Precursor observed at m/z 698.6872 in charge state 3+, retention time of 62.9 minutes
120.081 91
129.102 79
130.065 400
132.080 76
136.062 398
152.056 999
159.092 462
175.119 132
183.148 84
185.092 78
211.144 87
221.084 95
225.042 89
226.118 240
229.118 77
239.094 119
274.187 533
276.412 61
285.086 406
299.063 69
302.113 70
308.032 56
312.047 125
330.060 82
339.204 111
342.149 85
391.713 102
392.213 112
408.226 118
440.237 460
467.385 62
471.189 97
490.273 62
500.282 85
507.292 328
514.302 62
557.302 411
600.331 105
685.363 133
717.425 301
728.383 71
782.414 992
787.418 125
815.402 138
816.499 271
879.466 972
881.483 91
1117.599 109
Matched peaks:
y1 +R	175.119
y2 +V	274.187
y4 +PE	500.282
y5 +G	557.302
y6 +Q	685.363
y7 +P	782.414
y7^2	391.713
y8 +P	879.466
y8^2	440.237
b7	815.402
b5-98	507.292
b7-98	717.425
b8-98	816.499
b10-98	1117.599
internal PL-28	183.148
internal PL	211.144
internal PQ	226.118
internal EV	229.118
internal WD	302.113
internal PLQ	339.204
Imm-W	159.092
Possible sequences:
1. VPLQS[Phospho]PIVWDPPQGPEVR (prob. 0.99)
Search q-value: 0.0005

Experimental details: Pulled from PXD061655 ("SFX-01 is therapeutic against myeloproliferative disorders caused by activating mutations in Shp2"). The origin of the sample is Mus musculus. The peptides result from digestion with trypsin. Data acquired on Q Exactive.